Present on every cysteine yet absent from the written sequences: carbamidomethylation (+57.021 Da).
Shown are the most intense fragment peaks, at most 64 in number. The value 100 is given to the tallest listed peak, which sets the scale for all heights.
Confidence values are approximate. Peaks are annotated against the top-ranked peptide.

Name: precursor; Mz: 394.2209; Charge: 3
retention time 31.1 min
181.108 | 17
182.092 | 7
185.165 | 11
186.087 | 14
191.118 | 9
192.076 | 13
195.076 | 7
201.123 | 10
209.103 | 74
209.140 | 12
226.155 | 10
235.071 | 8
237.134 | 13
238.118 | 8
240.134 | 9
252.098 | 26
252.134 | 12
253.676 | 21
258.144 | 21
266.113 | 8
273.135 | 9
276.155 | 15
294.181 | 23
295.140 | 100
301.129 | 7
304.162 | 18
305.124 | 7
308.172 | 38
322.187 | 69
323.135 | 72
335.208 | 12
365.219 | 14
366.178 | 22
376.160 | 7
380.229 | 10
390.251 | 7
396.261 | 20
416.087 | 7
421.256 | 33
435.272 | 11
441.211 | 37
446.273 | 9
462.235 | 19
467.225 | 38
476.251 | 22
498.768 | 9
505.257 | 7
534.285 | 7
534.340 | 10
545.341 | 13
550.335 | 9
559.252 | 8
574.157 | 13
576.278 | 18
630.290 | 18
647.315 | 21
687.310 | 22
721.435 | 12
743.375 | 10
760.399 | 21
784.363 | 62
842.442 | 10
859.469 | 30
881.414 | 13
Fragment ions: 276.155 [y2 +EK], 462.235 [y3 +W], 576.278 [y4 +N], 647.315 [y5 +A], 760.399 [y6 +L], 859.469 [y7 +V], 498.768 [y8++ +H], 534.285 [y9++ +A], 322.187 [b3 +IAH], 421.256 [b4 +V], 534.340 [b5 +L], 258.144 [y2-H2O], 559.252 [y4-NH3], 630.290 [y5-NH3], 743.375 [y6-NH3], 842.442 [y7-NH3], 308.172 [AHV internal]
Best match: IAHVLANWEK
Confidence: 99%
Modified residues: none; Calculated mass: 1179.6400 Da; Precursor mass error: +0.7 ppm; Explained intensity: 29%; Protein's organism: Chaetomium thermophilum
Further peaks fit a co-eluting peptide: GIKPPGYYER (3+), giving 304.162 [y2], 396.261 [b4], 467.225 [y3], 550.335 [b6], 687.310 [y5], 784.363 [y6], 881.414 [y7]

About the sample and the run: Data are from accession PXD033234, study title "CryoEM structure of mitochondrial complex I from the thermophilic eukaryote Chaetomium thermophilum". The sample derives from Thermochaetoides thermophila. Sample conditions: material: purified mitochondrial complex I. Digestion was done with trypsin. Which instrument and fragmentation? Orbitrap Fusion Lumos and HCD.